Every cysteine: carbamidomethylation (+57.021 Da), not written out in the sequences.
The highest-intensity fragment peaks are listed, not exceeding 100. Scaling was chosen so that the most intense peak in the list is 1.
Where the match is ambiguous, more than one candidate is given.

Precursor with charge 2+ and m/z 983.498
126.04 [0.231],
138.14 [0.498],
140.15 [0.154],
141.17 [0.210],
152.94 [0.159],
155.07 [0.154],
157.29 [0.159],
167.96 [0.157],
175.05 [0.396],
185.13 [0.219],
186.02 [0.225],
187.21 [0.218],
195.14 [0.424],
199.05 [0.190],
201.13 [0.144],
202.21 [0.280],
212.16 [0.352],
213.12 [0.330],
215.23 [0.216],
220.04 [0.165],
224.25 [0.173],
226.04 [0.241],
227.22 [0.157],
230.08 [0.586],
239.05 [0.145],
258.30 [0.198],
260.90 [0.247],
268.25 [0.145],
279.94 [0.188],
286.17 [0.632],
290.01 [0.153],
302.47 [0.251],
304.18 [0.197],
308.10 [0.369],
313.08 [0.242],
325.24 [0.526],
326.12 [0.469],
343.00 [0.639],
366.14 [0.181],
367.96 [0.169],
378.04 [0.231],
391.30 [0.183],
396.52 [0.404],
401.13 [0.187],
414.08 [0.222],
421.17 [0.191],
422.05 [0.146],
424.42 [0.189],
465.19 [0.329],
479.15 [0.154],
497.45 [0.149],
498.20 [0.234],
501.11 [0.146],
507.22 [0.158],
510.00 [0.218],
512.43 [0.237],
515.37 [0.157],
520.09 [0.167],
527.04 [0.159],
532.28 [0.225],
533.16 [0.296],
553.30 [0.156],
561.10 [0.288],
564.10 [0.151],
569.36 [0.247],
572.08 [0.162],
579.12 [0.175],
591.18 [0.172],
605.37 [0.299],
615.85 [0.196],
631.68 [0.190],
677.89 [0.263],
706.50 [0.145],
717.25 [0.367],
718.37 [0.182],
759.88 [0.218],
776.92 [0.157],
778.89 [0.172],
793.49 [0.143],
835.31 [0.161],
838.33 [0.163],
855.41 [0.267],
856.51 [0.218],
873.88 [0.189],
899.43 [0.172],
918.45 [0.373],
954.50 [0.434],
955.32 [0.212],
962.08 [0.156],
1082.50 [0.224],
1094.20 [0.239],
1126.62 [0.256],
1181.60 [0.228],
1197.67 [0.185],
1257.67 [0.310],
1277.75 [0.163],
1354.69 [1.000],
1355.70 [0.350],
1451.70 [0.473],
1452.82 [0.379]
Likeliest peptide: QTLATPPMGDVHIAIMDR
Assignment confidence: 0.99
Alternative assignments: none close
Mods: none | Monoisotopic mass: 1964.9812 Da | Backbone bonds with an ion: 13 of 17 | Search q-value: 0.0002 | Order not shown by the fragments: Q1-T2, G9-D10, H12-I13, A14-I15
Fragment annotation: y1 175.05 | a2 202.21 | b2-H2O 212.16 | b2 230.08 | y2 290.01 | b3-H2O 325.24 | b3 343.00 | b4 414.08 | y3 421.17 | b5-NH3 498.20 | b5 515.37 | y5 605.37 | y12(2+) 677.89 | y14(2+) 776.92 | y7 855.41 | y8 954.50 | y8 13C 955.32 | y10 1126.62 | y11 1257.67 | y12 1354.69 | y12 13C 1355.70 | y13 1451.70 | y13 13C 1452.82

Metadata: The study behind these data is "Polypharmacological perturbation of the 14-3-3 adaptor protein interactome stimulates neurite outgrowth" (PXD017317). Sample origin: Rattus norvegicus. Conditions of this sample: material: cortical neuron lysate; time: 7 days in vitro; extract: GST-14-3-3 epsilon pull-down. Digestion: trypsin. The instrument used was Orbitrap Fusion. Expect fragment mass errors of up to 0.5 m/z.